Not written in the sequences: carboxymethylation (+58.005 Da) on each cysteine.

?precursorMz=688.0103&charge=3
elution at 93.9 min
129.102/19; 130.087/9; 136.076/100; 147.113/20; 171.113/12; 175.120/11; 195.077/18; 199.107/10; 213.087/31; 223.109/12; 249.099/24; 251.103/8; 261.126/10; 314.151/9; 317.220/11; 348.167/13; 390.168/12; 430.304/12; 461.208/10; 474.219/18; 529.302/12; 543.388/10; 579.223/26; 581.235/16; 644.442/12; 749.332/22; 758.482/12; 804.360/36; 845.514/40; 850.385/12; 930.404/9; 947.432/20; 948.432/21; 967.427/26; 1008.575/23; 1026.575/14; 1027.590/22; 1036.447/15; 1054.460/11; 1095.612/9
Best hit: KGTEICNYSYSNTILAVK (99%)
Modified residues: only the fixed ones; Elemental formula: C90H144N22O31S; Calculated mass: 2061.0089 Da; Precursor mass error: +0.1 ppm; Matched intensity: 55%; Backbone bonds with an ion: 11 of 17; From protein: WD repeat domain phosphoinositide-interacting protein 2 (WIPI2, Q9Y4P8); Organism: Homo sapiens
Annotation: imm(Y) = 136.076 | y8 = 845.514 | b7 = 804.360 | b8 = 967.427 | y9 = 1008.575 | y1 = 147.113 | y1-H2O = 129.102 | b9-H2O = 1036.447 | y7 = 758.482 | y4 = 430.304 | b5 = 529.302 | int(YS-CO) = 223.109 | y6 = 644.442 | int(AV) = 171.113 | b9 = 1054.460 | y3 = 317.220 | y5 = 543.388 | y10 = 1095.612 | y1-NH3 = 130.087 | int(YS) = 251.103

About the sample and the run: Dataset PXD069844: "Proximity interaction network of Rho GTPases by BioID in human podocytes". The sample comes from Homo sapiens. Conditions of this sample: material: immortalized podocytes, streptavidin pulldown; treatment: BioID bait Rac1; genotype: nucleotide-free mutant. enzyme=trypsin. Measured on Orbitrap Fusion.